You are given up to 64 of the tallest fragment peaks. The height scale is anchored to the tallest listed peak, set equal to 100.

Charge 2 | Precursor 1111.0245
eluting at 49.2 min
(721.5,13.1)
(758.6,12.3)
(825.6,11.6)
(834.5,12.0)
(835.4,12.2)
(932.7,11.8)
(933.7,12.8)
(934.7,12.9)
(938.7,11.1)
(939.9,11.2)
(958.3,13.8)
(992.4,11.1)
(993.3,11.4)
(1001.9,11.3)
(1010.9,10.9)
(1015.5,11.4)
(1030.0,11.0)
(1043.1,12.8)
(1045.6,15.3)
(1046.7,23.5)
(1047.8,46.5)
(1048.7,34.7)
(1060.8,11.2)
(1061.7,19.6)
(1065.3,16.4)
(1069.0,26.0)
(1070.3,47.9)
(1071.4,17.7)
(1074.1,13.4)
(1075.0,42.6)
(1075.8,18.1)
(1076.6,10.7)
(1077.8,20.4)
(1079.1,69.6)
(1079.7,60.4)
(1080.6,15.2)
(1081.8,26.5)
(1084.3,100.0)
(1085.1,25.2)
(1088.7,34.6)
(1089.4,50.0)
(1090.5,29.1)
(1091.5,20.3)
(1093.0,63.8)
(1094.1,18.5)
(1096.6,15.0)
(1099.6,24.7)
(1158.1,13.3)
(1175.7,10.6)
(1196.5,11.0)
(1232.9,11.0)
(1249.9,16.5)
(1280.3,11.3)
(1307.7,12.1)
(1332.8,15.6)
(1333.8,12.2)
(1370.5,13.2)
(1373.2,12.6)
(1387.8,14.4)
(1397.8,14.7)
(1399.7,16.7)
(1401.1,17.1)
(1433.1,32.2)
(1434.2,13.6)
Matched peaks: y6 721.5 | y7 +L 834.5 | y8 +V 933.7 | y9 +N 1047.8 | b7 825.6 | b12 1387.8 | y9 M+1 1048.7
Rank 1: (-17.03)-QVEKDLEM(+15.99)SDNVLNGDLFR, 0.90
PTMs: cyclisation to pyroglutamate on the N-terminus and oxidation on M8
Chemical formula: C94H149N25O35S
Mass error: -1.1 ppm
Intensity explained: 11%
Bonds covered: 5 of 18
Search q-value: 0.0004
Measured neutral mass: 2220.034 Da

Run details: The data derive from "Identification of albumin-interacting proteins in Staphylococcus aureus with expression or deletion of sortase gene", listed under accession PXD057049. The sample analysed here came from Staphylococcus aureus. Recorded for this sample: genotype: wild type; treatment: albumin bait; extract: albumin pull-down. Digestion enzyme: trypsin. MS2 spectra: CID, acquired on LTQ Orbitrap Elite. Fragment tolerance: 0.5 m/z.